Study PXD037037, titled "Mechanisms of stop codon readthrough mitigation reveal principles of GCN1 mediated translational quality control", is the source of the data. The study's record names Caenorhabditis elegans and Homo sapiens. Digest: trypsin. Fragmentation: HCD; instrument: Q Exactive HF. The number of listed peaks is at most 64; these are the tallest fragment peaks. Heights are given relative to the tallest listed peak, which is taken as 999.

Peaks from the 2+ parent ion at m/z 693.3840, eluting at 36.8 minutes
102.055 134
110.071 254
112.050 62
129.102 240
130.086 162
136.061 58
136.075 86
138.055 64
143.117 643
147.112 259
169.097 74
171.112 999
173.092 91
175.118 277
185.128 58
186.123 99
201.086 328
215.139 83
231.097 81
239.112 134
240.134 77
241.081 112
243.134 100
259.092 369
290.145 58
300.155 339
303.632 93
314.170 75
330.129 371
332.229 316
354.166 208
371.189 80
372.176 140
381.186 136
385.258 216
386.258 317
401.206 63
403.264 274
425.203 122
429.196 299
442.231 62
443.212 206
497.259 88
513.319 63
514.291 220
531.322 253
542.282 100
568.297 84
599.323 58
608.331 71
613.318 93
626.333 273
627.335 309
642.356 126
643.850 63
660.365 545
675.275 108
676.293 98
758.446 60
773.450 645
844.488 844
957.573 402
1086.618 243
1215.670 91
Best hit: VAEELALEQAK(cam)K
Conf.: 90%
Not ruled out: -
Molecular formula: C60H104N16O21
Intensity explained: 75%
Cleavages seen: 11 of 11
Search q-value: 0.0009
From protein: MICOS complex subunit MIC19 (CHCHD3, Q9NX63)
Species: Homo sapiens
Neutral mass: 1384.753 Da
Interpreted peaks:
| m/z | ion |
|---|---|
| 102.055 | Imm-E |
| 129.102 | y1-H2O |
| 130.086 | y1-NH3 |
| 143.117 | a2 |
| 147.112 | y1 |
| 171.112 | b2 |
| 173.092 | AE-CO internal |
| 185.128 | LA internal |
| 201.086 | AE internal |
| 215.139 | EL-CO internal |
| 231.097 | EE-CO internal |
| 241.081 | EE-H2O internal |
| 243.134 | EL internal |
| 259.092 | EE internal |
| 300.155 | b3 |
| 314.170 | ELA internal |
| 330.129 | AEE internal |
| 332.229 | y2 |
| 354.166 | EEL-H2O internal |
| 371.189 | LEQ internal |
| 372.176 | EEL internal |
| 385.258 | y3-H2O |
| 401.206 | a4 |
| 403.264 | y3 |
| 429.196 | b4 |
| 442.231 | ALEQ internal |
| 443.212 | AEEL internal |
| 531.322 | y4 |
| 542.282 | b5 |
| 599.323 | y10-H2O²⁺ |
| 608.331 | y10²⁺ |
| 613.318 | b6 |
| 642.356 | y5-H2O |
| 643.850 | y11²⁺ |
| 660.365 | y5 |
| 773.450 | y6 |
| 844.488 | y7 |
| 957.573 | y8 |
| 1086.618 | y9 |